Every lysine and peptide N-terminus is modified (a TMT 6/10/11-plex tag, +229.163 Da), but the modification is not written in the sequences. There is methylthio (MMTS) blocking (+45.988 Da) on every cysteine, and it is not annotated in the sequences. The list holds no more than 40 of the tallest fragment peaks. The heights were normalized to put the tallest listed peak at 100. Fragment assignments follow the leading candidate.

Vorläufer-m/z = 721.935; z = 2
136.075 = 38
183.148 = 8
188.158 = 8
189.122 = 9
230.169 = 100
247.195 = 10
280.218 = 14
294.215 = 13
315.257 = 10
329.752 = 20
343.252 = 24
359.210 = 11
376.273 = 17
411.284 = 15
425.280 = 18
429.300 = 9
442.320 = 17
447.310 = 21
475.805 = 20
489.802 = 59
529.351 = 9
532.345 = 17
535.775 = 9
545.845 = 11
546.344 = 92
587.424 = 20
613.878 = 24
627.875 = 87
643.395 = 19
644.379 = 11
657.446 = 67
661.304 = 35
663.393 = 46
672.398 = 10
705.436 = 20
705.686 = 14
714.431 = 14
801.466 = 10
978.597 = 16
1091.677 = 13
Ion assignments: 189.122 y2 | 587.424 b1 | 978.597 b4 | 489.802 b4(2+) | 1091.677 b5 | 546.344 b5(2+) | 627.875 b6(2+) | 663.393 b7(2+) | 136.075 imm(Y) | 230.169 whole tag
Possible identities:
1) KVYELYAV [0.98]
Mods: only the fixed ones; Elemental formula: C64[13C]8H113N11[15N]2O17; Calculated mass: 1441.8586 Da; Matched intensity: 49%

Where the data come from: Species in the dataset: Mus musculus and Rattus norvegicus. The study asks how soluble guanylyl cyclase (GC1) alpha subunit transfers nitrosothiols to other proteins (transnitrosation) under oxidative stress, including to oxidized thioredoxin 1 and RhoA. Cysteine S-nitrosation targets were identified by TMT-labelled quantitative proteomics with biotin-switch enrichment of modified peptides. Cleavage enzyme: trypsin. Measured on Q Exactive HF.